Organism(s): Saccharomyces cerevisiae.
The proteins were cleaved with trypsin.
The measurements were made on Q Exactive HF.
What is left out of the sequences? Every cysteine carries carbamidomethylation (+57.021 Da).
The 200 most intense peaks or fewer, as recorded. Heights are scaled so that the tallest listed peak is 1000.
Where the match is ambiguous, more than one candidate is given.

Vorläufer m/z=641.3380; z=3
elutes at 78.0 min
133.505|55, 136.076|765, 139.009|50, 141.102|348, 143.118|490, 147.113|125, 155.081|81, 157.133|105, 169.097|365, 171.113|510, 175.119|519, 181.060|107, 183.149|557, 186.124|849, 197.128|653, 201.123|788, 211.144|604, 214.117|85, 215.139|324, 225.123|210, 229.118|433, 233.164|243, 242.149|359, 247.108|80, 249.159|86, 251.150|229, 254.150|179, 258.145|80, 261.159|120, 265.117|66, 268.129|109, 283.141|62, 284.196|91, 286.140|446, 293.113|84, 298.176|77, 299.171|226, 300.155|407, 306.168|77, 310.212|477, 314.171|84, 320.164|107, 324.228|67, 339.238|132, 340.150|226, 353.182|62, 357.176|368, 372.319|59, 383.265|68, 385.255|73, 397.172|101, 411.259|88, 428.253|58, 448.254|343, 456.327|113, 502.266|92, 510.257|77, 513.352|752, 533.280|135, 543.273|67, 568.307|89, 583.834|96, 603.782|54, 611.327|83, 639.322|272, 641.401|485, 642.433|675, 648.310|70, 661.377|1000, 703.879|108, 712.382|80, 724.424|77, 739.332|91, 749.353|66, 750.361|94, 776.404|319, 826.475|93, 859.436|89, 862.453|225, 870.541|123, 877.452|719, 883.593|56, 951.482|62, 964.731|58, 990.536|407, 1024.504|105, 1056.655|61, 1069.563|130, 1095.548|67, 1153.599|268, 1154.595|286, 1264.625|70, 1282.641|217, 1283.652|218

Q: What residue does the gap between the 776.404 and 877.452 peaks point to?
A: The gap equals 101.048 and corresponds to threonine (T), which has a residue mass of 101.048.

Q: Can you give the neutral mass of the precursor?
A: It comes to 1920.992 Da, via (m/z − 1.00728) × 3.

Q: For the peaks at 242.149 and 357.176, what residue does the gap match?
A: Taking the difference yields 115.027, in agreement with aspartate (D), residue mass 115.027.

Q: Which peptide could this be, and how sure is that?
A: LQDIGLEYLTDGRPGFK
Posterior probability: 0.99

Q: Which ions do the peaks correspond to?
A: y1 147.113, y4 448.254, y6 661.377, y7 776.404, y8 877.452, y9 990.536, y10 1153.599, y11 1282.641, b2 242.149, b3 357.176, y8-18 859.436, y11-18 1264.625, b2-17 225.123, b3-17 340.150, b5-17 510.257, internal IGL 284.196, internal DIG 286.140, internal GLE 300.155, imm(Y) 136.076, y10 13C 1154.595, y11 13C 1283.652